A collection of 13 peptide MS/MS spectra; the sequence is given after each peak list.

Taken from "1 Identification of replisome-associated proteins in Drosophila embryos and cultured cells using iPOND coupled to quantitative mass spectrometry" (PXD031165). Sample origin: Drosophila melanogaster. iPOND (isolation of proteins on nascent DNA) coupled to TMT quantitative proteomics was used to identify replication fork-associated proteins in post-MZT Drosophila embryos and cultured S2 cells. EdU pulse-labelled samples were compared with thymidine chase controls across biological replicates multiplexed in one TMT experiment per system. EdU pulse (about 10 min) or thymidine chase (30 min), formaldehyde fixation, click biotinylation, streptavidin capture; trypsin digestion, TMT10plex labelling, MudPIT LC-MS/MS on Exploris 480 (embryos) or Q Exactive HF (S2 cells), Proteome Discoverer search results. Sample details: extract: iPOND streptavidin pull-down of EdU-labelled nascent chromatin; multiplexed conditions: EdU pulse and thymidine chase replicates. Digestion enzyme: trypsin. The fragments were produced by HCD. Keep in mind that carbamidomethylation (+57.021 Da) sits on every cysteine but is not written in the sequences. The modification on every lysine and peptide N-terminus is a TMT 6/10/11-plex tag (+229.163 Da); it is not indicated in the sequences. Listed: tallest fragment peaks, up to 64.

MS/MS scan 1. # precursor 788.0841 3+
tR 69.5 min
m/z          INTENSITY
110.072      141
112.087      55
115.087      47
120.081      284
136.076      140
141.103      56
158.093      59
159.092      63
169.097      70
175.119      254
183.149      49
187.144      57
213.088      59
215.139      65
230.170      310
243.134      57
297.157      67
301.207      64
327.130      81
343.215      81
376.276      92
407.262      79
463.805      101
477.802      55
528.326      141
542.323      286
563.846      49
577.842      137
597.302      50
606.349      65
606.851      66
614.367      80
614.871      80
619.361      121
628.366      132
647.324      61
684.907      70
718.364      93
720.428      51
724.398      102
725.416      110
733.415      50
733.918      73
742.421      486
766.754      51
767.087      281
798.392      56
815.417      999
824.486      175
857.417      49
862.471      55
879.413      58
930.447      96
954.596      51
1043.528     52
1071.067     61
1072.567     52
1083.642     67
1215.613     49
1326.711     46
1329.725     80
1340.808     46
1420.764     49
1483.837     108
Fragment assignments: 112.087 Imm-R-17 | 120.081 Imm-F | 158.093 y1-17 | 175.119 y1 | 230.170 whole tag | 297.157 int PAQ | 301.207 b1 | 343.215 b4^2 | 477.802 b7^2 | 542.323 b8^2 | 577.842 b9^2 | 619.361 b10-18^2 | 628.366 b10^2 | 647.324 y5-64 | 684.907 b11^2 | 718.364 y6-64 | 725.416 b5-17 | 733.415 b12-18^2 | 733.918 b12-18^2 isotope | 742.421 b12^2 | 766.754 precursor-64^3 | 815.417 y7-64 | 824.486 b6-17 | 879.413 y7 | 930.447 y8-64 | 954.596 b7 | 1043.528 y9-64 | 1083.642 b8 | 1215.613 y11-64 | 1483.837 b12
Assignment: AIRDGVIEATLDPAQNFM[+15.9949]R
Confidence in the match: 0.99
Bonds covered: 9 of 18

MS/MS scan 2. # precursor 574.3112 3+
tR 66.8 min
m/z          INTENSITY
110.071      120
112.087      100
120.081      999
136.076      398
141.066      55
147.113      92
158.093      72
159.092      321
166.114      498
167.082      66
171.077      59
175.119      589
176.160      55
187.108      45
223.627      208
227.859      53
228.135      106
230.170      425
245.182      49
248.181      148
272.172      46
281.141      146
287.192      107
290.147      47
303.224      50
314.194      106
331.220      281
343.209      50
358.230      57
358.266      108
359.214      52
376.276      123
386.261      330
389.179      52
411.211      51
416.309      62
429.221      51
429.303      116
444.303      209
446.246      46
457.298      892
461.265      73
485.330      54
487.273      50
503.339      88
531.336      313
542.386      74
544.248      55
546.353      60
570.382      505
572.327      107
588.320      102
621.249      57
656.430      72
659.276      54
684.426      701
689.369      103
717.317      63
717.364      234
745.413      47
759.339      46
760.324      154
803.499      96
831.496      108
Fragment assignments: 112.087 Imm-R-17 | 120.081 Imm-F | 158.093 y1-17 | 166.114 y2^2 | 175.119 y1 | 223.627 y3^2 | 228.135 int IN | 230.170 whole tag | 281.141 y4^2 | 287.192 b1 | 314.194 y2-17 | 331.220 y2 | 358.266 a2 | 386.261 b2 | 389.179 y6^2 | 429.221 y3-17 | 429.303 a3 | 446.246 y3 | 457.298 b3 | 542.386 a4 | 544.248 y4-17 | 570.382 b4 | 656.430 a5 | 659.276 y5-17 | 684.426 b5 | 759.339 y6-18 | 760.324 y6-17 | 803.499 a6 | 831.496 b6
Assignment: GVAINFITDDDRR
Confidence in the match: 0.99
Bonds covered: 11 of 12

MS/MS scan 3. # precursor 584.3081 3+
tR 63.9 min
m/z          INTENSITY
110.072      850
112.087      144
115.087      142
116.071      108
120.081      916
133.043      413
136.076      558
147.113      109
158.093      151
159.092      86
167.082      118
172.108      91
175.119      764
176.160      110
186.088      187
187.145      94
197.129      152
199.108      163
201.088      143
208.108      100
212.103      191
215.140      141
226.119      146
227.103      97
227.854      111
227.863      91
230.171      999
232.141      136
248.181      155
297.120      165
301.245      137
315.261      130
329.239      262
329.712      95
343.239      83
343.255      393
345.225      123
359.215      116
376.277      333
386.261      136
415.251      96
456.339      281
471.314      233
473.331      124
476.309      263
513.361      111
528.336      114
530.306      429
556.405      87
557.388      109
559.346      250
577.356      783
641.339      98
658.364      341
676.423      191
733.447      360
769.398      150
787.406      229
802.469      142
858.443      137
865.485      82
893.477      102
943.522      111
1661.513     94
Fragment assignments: 112.087 Imm-R-17 | 120.081 Imm-F | 133.043 Imm-C(cam) | 158.093 y1-17 | 175.119 y1 | 186.088 int QG | 201.088 int AE | 230.171 whole tag | 232.141 y2 | 301.245 a1 | 329.239 b1 | 345.225 y3 | 476.309 b2 | 530.306 y5 | 559.346 b3-18 | 577.356 b3 | 641.339 y6-17 | 658.364 y6 | 676.423 b4 | 733.447 b5 | 769.398 y7-18 | 787.406 y7 | 858.443 y8 | 865.485 a6 | 893.477 b6
Assignment: VFTVGCAEQGQLGR
Confidence in the match: 0.99
Bonds covered: 12 of 13

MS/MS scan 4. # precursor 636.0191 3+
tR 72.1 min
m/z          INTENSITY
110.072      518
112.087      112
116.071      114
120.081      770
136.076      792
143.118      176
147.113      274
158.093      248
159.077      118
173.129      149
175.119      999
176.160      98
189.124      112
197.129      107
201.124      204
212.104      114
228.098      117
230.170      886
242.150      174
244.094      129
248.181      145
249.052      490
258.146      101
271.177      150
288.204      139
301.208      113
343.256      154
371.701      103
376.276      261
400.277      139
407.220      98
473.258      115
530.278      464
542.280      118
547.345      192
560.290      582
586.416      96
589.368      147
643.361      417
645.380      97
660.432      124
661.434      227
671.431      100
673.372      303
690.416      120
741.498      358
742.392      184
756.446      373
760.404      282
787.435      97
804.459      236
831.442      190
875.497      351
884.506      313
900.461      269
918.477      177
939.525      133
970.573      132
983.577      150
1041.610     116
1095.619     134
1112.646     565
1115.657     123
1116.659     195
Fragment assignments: 112.087 Imm-R-17 | 158.093 y1-17 | 175.119 y1 | 230.170 whole tag | 473.258 b2 | 542.280 b3-18 | 560.290 b3 | 589.368 y5 | 645.380 a4 | 673.372 b4 | 690.416 y6 | 742.392 b5-18 | 760.404 b5 | 787.435 y7-17 | 804.459 y7 | 831.442 b6 | 875.497 y8 | 900.461 b7-18 | 918.477 b7 | 970.573 y9-18
Assignment: ENSLSASLANTSLLTR
Confidence in the match: 0.98
Bonds covered: 11 of 15

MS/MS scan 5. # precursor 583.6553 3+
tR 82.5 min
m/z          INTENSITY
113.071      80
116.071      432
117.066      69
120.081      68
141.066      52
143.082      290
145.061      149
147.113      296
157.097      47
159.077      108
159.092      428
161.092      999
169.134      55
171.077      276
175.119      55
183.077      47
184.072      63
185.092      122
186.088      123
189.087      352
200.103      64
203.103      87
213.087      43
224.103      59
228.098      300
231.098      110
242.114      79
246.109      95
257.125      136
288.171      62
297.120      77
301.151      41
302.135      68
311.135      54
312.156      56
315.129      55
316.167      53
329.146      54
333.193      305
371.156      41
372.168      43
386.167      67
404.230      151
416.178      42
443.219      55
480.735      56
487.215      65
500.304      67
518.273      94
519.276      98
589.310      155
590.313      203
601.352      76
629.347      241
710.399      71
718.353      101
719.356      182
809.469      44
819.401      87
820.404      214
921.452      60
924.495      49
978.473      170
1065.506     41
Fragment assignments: 120.081 Imm-F | 175.119 y1 | 500.304 b3 | 601.352 a4 | 629.347 b4 | 710.399 y6 | 809.469 y7 | 924.495 y8
Assignment: VNGEPVDVGAFFIR
Confidence in the match: 0.90
Bonds covered: 6 of 13

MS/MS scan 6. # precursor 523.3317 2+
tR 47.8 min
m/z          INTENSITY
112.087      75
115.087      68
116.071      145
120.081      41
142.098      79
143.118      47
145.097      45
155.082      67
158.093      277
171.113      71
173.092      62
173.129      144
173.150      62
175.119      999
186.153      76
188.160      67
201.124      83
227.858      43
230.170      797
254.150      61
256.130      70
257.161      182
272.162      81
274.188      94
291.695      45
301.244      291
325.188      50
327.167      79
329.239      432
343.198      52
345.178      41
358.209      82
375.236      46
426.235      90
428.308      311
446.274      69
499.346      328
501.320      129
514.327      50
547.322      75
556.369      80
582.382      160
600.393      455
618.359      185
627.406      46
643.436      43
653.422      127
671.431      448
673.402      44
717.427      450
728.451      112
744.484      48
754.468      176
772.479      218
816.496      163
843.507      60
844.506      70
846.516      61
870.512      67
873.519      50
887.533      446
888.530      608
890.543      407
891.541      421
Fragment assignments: 112.087 Imm-R-17 | 143.118 int VA-28 | 145.097 int AT-28 | 155.082 int AT-18 | 158.093 y1-17 | 171.113 int VA | 173.092 int AT | 173.129 int TV-28 | 175.119 y1 | 201.124 int TV | 230.170 whole tag | 254.150 int VAT-18 | 257.161 y2-17 | 272.162 int VAT | 274.188 y2 | 301.244 a1 | 329.239 b1 | 343.198 int VATA | 345.178 int ATAT | 358.209 y3-17 | 375.236 y3 | 428.308 b2 | 446.274 y4 | 499.346 b3 | 514.327 precursor-18^2 | 547.322 y5 | 582.382 b4-18 | 600.393 b4 | 618.359 y6 | 643.436 a5 | 653.422 b5-18 | 671.431 b5 | 717.427 y7 | 744.484 a6 | 754.468 b6-18 | 772.479 b6
Assignment: VVATATVR
Confidence in the match: 0.99
Bonds covered: 7 of 7

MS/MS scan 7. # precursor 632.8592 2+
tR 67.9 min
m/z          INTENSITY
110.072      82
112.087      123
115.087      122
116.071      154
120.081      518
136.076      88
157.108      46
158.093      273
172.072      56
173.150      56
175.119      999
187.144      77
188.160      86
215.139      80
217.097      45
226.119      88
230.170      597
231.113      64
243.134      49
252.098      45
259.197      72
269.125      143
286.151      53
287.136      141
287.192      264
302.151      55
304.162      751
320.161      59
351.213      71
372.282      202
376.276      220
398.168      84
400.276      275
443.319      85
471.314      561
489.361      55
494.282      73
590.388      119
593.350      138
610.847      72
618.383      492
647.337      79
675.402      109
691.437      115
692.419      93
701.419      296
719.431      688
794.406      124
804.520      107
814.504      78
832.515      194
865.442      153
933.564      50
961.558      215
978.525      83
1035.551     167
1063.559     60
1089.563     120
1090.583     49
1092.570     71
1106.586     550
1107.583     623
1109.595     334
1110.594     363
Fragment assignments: 112.087 Imm-R-17 | 120.081 Imm-F | 157.108 y1-18 | 158.093 y1-17 | 175.119 y1 | 187.144 int TL-28 | 215.139 int TL | 230.170 whole tag | 243.134 int LE | 259.197 a1 | 286.151 y2-18 | 287.136 y2-17 | 287.192 b1 | 302.151 int AFT-18 | 304.162 y2 | 320.161 int AFT | 372.282 a2 | 400.276 b2 | 443.319 a3 | 471.314 b3 | 590.388 a4 | 618.383 b4 | 647.337 y5 | 691.437 a5 | 701.419 b5-18 | 719.431 b5 | 794.406 y6 | 804.520 a6 | 814.504 b6-18 | 832.515 b6 | 865.442 y7 | 933.564 a7 | 961.558 b7 | 978.525 y8
Assignment: GLAFTLEER
Confidence in the match: 0.99
Bonds covered: 8 of 8

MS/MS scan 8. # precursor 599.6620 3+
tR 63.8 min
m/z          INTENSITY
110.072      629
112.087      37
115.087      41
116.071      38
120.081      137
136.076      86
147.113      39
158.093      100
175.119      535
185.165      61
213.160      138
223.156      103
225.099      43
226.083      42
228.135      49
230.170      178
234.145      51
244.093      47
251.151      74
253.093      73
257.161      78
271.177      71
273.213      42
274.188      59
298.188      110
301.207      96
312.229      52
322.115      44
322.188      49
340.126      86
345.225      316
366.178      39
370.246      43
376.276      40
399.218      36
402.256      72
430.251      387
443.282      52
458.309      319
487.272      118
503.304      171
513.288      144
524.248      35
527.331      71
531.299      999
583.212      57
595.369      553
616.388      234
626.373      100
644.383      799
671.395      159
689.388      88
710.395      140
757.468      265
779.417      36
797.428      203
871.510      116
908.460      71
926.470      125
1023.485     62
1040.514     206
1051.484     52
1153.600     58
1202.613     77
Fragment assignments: 110.072 Imm-H | 112.087 Imm-R-17 | 158.093 y1-17 | 175.119 y1 | 223.156 int HI-28 | 225.099 int DH-28 | 226.083 int NE-18 | 228.135 int LN | 230.170 whole tag | 244.093 int NE | 251.151 int HI | 253.093 int DH | 257.161 y2-17 | 273.213 a1 | 274.188 y2 | 298.188 y5^2 | 301.207 b1 | 322.115 int SDH-18 | 322.188 int HIA | 340.126 int SDH | 345.225 y3 | 366.178 int DHI | 399.218 y7^2 | 402.256 a2 | 430.251 b2 | 458.309 y4 | 503.304 a3 | 513.288 b3-18 | 531.299 b3 | 595.369 y5 | 616.388 a4 | 626.373 b4-18 | 644.383 b4 | 710.395 y6 | 757.468 b5 | 779.417 y7-18 | 797.428 y7 | 871.510 b6 | 908.460 y8-18 | 926.470 y8 | 1023.485 y9-17 | 1040.514 y9 | 1153.600 y10 | 1202.613 b9
Assignment: AETLLNESDHIAVR
Confidence in the match: 0.99
Bonds covered: 13 of 13

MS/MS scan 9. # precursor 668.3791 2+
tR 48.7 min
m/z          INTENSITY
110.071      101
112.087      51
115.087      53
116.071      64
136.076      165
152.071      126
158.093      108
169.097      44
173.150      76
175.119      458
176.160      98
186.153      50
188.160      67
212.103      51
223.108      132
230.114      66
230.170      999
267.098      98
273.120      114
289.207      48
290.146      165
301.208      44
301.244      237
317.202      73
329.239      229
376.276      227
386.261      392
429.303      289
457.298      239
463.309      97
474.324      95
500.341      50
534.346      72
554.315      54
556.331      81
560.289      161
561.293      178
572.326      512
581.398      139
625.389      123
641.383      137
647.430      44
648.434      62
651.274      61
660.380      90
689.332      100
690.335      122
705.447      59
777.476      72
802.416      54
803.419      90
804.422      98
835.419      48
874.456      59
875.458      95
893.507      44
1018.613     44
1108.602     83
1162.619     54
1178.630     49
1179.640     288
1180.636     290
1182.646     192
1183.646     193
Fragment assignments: 230.170 whole tag | 289.207 a1 | 317.202 b1 | 376.276 y1 | 463.309 y2 | 534.346 y3 | 560.289 b3 | 647.430 y4 | 689.332 b4 | 802.416 b5
Assignment: SQDELASK
Confidence in the match: 0.90
Bonds covered: 6 of 7

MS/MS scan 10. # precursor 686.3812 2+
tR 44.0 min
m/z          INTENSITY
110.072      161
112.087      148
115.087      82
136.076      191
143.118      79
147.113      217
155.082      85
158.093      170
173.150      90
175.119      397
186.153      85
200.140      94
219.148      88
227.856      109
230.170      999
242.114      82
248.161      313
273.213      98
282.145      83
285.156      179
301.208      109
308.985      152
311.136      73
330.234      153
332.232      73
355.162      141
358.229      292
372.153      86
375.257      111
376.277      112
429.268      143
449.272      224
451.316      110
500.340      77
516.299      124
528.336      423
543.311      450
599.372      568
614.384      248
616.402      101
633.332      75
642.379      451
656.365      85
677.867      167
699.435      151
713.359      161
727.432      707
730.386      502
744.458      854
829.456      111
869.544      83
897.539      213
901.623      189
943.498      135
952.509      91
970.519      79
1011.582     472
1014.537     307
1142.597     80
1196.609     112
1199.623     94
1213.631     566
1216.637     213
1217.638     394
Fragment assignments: 112.087 Imm-R-17 | 158.093 y1-17 | 175.119 y1 | 230.170 whole tag | 242.114 int PGS | 285.156 int ANV | 330.234 a1 | 358.229 b1 | 429.268 b2 | 543.311 b3 | 614.384 a4 | 633.332 y7 | 642.379 b4 | 677.867 precursor-17^2 | 713.359 y8-17 | 730.386 y8 | 829.456 y9 | 943.498 y10 | 952.509 b8-18 | 970.519 b8 | 1014.537 y11
Assignment: QANVPGSSVAGR
Confidence in the match: 0.99
Bonds covered: 7 of 11

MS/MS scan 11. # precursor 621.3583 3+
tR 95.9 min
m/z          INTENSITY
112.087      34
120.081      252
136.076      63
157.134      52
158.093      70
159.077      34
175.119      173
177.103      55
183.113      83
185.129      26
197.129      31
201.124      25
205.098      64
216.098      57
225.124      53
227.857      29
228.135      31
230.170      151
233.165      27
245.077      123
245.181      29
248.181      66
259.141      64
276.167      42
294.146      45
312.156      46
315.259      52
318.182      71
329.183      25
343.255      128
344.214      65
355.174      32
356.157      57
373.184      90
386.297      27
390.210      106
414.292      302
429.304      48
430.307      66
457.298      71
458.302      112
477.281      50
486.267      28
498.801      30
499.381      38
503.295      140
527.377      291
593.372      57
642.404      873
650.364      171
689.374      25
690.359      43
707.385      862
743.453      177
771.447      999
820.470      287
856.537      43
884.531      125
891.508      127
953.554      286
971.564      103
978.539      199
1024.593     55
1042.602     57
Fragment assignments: 112.087 Imm-R-17 | 120.081 Imm-F | 157.134 int AI-28 | 158.093 y1-17 | 159.077 int SA | 175.119 y1 | 177.103 int GF-28 | 183.113 int LS-18 | 185.129 int AI | 201.124 int LS | 205.098 int GF | 216.098 int NT | 228.135 int LN | 230.170 whole tag | 245.077 int DE | 259.141 y2-17 | 276.167 y2 | 315.259 a1 | 318.182 int LGF | 329.183 int LNT | 343.255 b1 | 373.184 y3-17 | 386.297 a2 | 390.210 y3 | 414.292 b2 | 486.267 y4-17 | 499.381 a3 | 503.295 y4 | 527.377 b3 | 642.404 b4 | 650.364 y5 | 689.374 y6-18 | 690.359 y6-17 | 707.385 y6 | 743.453 a5 | 771.447 b5 | 820.470 y7 | 856.537 a6 | 884.531 b6 | 891.508 y8 | 953.554 b7-18 | 971.564 b7 | 978.539 y9 | 1024.593 b8-18 | 1042.602 b8
Assignment: LAIDELSALGFLNTR
Confidence in the match: 0.99
Bonds covered: 14 of 14

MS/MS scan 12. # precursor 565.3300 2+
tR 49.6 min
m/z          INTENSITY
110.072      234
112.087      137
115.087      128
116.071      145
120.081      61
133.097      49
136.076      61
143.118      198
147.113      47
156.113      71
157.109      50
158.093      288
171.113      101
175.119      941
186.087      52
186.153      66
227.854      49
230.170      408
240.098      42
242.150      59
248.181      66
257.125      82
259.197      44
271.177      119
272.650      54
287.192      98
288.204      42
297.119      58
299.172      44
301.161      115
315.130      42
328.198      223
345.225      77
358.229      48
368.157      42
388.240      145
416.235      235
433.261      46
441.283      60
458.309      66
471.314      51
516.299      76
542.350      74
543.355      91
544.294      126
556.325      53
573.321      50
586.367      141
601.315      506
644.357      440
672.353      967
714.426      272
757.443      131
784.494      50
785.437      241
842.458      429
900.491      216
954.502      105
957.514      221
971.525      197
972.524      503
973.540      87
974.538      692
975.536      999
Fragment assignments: 112.087 Imm-R-17 | 143.118 int IG-28 | 157.109 y1-18 | 158.093 y1-17 | 171.113 int IG | 175.119 y1 | 186.087 int QG | 230.170 whole tag | 242.150 int GAI | 257.125 int QGA | 259.197 a1 | 271.177 y2-17 | 287.192 b1 | 288.204 y2 | 297.119 int EQG-18 | 299.172 int GAIG | 315.130 int EQG | 328.198 y3-17 | 345.225 y3 | 388.240 a2 | 416.235 b2 | 441.283 y4-17 | 458.309 y4 | 516.299 a3 | 544.294 b3 | 556.325 precursor-18^2 | 573.321 a4 | 586.367 y6 | 601.315 b4 | 644.357 a5 | 672.353 b5 | 714.426 y7 | 757.443 a6 | 785.437 b6 | 842.458 b7
Assignment: GEQGAIGLR
Confidence in the match: 0.99
Bonds covered: 8 of 8

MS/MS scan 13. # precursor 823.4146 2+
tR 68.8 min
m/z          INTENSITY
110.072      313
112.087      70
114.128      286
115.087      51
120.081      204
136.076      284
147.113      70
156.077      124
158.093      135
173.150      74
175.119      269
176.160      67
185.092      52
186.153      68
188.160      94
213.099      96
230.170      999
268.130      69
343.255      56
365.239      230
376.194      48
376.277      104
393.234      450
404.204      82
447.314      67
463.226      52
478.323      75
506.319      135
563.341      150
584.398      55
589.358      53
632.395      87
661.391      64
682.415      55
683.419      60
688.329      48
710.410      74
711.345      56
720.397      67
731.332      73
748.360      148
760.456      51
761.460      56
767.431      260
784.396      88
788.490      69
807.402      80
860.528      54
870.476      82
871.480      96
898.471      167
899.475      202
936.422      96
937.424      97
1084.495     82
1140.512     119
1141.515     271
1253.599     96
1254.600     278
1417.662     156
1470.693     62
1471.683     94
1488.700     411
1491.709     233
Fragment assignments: 112.087 Imm-R-17 | 120.081 Imm-F | 136.076 Imm-Y | 158.093 y1-17 | 175.119 y1 | 230.170 whole tag | 365.239 a1 | 376.194 y4 | 393.234 b1 | 463.226 y5 | 478.323 a2 | 506.319 b2 | 563.341 b3 | 682.415 a4 | 710.410 b4 | 731.332 y8-17 | 748.360 y8 | 767.431 b5 | 870.476 a6 | 898.471 b6 | 936.422 y10 | 937.424 y10 isotope | 1140.512 y12 | 1253.599 y13
Assignment: YLGFGMPSTSGSGR
Confidence in the match: 0.99
Bonds covered: 9 of 13